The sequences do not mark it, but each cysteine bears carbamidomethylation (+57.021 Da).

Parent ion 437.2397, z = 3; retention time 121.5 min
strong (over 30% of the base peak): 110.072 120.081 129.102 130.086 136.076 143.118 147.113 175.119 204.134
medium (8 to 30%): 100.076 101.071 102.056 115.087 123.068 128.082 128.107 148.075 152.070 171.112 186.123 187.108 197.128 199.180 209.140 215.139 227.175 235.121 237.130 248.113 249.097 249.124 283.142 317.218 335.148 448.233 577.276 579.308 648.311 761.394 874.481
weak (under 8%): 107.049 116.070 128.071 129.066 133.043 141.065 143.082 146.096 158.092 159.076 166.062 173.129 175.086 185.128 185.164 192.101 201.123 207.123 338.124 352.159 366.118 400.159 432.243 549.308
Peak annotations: 175.119: y1 +R, 335.148: y2 +C, 448.233: y3 +I, 577.276: y4 +E, 648.311: y5 +A, 761.394: y6 +L, 874.481: y7 +I, 171.112: b2 +GL, 549.308: b5 +QHI, 158.092: y1-NH3, 143.118: a2, 101.071: immonium Q, 102.056: immonium E, 110.072: immonium H, 133.043: immonium C(cam)
Top candidate: GLQHILAEICR (99%)
Modifications: only the fixed ones
Mass error: +0.0 ppm
Share of listed intensity explained: 31%
From protein: Fatty acid synthase (FASN, H0Z0A4)
Measured neutral mass: 1308.697 Da

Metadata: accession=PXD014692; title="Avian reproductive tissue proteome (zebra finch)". Sampled organism(s): Taeniopygia guttata. The sample: run type: fraction series; extract: RIPA buffer protein extract, SDS-PAGE in-gel tryptic digest. Protease for the digest: trypsin. Acquisition: HCD on Q Exactive.